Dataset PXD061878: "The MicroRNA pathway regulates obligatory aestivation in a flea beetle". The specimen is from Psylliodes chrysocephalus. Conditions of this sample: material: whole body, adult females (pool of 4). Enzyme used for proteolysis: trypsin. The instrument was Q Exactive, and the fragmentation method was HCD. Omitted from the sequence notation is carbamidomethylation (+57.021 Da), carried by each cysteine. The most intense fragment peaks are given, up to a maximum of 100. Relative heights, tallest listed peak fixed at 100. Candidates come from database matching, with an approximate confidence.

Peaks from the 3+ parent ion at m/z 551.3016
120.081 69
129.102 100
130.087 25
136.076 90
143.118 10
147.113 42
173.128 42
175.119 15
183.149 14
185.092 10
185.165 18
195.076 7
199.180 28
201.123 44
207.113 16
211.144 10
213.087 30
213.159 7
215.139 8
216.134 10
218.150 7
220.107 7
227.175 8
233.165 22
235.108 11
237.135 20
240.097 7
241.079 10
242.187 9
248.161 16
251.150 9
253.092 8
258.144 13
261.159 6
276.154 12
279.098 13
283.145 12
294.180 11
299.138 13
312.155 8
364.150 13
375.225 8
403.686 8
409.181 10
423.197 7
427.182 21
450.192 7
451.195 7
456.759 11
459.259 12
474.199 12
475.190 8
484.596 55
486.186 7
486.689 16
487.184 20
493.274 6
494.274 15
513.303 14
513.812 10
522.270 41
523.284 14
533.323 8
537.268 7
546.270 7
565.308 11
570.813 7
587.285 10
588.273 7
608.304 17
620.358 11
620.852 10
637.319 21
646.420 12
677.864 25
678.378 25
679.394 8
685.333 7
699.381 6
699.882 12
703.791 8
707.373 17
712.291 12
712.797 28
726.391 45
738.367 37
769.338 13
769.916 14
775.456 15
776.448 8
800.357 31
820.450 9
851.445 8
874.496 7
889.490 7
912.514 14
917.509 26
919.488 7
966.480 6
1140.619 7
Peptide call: ISPDVDLHELATLTK
Estimated probability: 99%
Molecular formula: C73H122N18O25; Theoretical neutral mass: 1650.8829 Da; Error: +0.1 ppm; Share of listed intensity explained: 34%; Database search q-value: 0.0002; Source protein: Vesicle-fusing ATPase (PSYICH_LOCUS3864, A0A9P0G5F4); Protein's organism: Psylliodes chrysocephalus
Annotated peaks: 129.102: y1-H2O; 130.087: y1-NH3; 147.113: y1; 173.128: a2; 201.123: b2; 248.161: y2; 312.155: int. PDV; 427.182: int. PDVD; 456.759: y8(2+); 484.596: y13(3+); 493.274: int. LHEL; 513.303: y9(2+); 533.323: y5; 570.813: y10(2+); 620.358: y11(2+); 637.319: b12-H2O(2+); 646.420: y6; 677.864: y12(2+); 726.391: y13(2+); 769.916: y14(2+); 775.456: y7; 912.514: y8; 1140.619: y10